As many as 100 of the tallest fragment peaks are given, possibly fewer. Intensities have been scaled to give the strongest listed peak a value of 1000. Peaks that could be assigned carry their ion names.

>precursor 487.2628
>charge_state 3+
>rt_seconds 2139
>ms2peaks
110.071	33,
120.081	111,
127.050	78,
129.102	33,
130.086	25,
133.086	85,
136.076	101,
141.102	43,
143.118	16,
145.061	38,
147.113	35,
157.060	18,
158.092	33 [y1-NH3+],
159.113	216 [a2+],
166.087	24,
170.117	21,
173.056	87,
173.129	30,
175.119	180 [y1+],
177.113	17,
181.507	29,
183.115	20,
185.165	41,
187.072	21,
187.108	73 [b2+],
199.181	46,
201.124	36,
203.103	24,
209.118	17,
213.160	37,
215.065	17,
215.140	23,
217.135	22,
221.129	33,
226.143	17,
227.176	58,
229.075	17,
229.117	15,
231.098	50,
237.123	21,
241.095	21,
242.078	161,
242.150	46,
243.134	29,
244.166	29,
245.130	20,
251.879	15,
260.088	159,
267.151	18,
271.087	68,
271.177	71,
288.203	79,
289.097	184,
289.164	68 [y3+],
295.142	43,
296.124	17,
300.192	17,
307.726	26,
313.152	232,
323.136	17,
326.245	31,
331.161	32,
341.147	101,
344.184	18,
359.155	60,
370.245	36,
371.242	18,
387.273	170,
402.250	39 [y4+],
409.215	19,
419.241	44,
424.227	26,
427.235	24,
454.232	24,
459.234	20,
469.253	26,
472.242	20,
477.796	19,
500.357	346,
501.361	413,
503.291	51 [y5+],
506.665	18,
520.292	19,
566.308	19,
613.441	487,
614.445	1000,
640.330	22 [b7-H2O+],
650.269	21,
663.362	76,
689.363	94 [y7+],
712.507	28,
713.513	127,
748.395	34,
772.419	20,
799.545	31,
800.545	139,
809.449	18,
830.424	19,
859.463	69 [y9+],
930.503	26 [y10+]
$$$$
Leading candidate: SVTELAGIGETLGGR
How sure: fairly high, 90%
Mods: none
Chemical formula: C61H106N18O23
Monoisotopic mass: 1458.7678 Da
Precursor mass error: -0.9 ppm
Intensity explained: 13%
Cleavages seen: 8 of 14
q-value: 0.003
Stretches of unproven order: S1-V2, T3-L5, G7-I8, G9-E10
Probably mixed in: GDSVILVLR, 2+, precursor 486.30. Ions: b2+ 173.056, b3+ 260.088, y2+ 288.203, b4+ 359.155, y3+ 387.273, b5+ 472.242, y4+ 500.357, y5+ 613.441, y6+ 712.507, y7+ 799.545

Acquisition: Sample origin: Drosophila melanogaster. The study asks how the ER protein Gore-tex/Osiris23 (Gox) drives nanopore formation in Drosophila olfactory hair cuticle through ER-phagy and endocytosis. Affinity purification mass spectrometry of tagged Gox expressed in S2 cells was used to find interacting proteins, and a PTM analysis mapped Gox ubiquitination sites. Experimental condition: strain: Schneider 2 (S2) cells; material: cultured cells; medium: Sf-900II serum-free medium. Protease used: trypsin.